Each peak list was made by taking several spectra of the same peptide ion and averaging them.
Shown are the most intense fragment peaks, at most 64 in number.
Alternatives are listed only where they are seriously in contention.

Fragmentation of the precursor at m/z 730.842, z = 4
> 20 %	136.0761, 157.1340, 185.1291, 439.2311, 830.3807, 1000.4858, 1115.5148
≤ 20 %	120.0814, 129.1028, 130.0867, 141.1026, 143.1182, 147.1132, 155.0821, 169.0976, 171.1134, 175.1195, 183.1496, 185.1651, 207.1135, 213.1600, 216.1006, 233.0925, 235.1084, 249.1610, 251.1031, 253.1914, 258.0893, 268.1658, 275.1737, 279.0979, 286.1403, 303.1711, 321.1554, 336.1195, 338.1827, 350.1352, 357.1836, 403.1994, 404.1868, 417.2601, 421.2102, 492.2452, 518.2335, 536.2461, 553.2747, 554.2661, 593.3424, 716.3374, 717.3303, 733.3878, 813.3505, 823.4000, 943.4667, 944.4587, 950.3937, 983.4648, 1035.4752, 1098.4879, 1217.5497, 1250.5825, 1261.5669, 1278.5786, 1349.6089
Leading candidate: Q[-17.0265]NNMTLDQMRSRLAYDGLNYNTYR 90%
Modifications: cyclisation to pyroglutamate on Q1
Molecular formula: C123H190N38O41S2
Intensity explained: 73%
Stretches of unproven order: Q1-L13
Annotation: y1 = 175.1195, y2 = 338.1827, y3 = 439.2311, y4 = 553.2747, y5 = 716.3374, y6 = 830.3807, y7 = 943.4667, y8 = 1000.4858, y9 = 1115.5148, y10 = 1278.5786, y11 = 1349.6089, y2-NH3 = 321.1554, y4-NH3 = 536.2461, y6-NH3 = 813.3505, y8-NH3 = 983.4648, y9-NH3 = 1098.4879, internal GL-CO = 143.1182, internal LA-CO = 157.1340, internal GL = 171.1134, internal LA = 185.1291, internal AY-CO = 207.1135, internal NT = 216.1006, internal MT = 233.0925, internal AY = 235.1084, internal YD-CO = 251.1031, internal YD = 279.0979, internal DGL = 286.1403, internal YDG = 336.1195, internal AYD = 350.1352, internal LDQ = 357.1836, Y immonium = 136.0761, y5 M+1 = 717.3303, y7 M+1 = 944.4587

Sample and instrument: Material from Escherichia coli was analysed. Acquired with HCD fragmentation.